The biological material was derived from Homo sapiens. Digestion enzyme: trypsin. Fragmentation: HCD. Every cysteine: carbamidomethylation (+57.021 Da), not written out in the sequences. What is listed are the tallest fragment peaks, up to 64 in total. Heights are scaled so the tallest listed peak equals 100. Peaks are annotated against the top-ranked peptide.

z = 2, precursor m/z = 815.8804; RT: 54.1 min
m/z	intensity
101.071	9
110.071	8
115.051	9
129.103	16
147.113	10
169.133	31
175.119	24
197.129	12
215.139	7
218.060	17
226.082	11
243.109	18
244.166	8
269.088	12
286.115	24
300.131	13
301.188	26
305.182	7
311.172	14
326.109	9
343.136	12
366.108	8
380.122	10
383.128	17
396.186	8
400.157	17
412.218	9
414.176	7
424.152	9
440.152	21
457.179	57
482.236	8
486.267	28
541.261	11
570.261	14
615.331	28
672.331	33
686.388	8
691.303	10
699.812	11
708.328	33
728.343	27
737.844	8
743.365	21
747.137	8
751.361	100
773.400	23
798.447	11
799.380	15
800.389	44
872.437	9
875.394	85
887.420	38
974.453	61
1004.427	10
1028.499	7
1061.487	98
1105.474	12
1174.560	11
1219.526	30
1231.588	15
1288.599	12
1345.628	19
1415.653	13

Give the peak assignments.
y1 +K: 147.11
y2 +P: 244.17
y3 +G: 301.19
y5 +GQ: 486.27
y7 +GE: 672.33
y8 +A: 743.37
y9 +G: 800.39
y10 +S: 887.42
y11 +S: 974.45
y12 +S: 1061.49
y13 +L: 1174.56
y14 +G: 1231.59
y16 +GG: 1345.63
b2 +[Carbamyl]-NQ: 286.12
b3 +G: 343.14
b4 +G: 400.16
b5 +G: 457.18
b6 +L: 570.26
y1-H2O: 129.10
y4-NH3: 412.22
y17-H2O^2: 728.34
b2-NH3: 269.09
b3-NH3: 326.11
b4-NH3: 383.13
b5-NH3: 440.15
internal GG: 115.05
internal QGG: 243.11
internal QGGG: 300.13
Imm-Q: 101.07

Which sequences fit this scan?
[Carbamyl]-NQGGGLSSSGAGEGQGPK (confidence 99%)

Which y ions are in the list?
y1, y2, y3, y5, y7, y8, y9, y10, y11, y12, y13, y14 and y16.

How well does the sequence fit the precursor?
Error in ppm: +7.3 (calculated m/z 815.8744).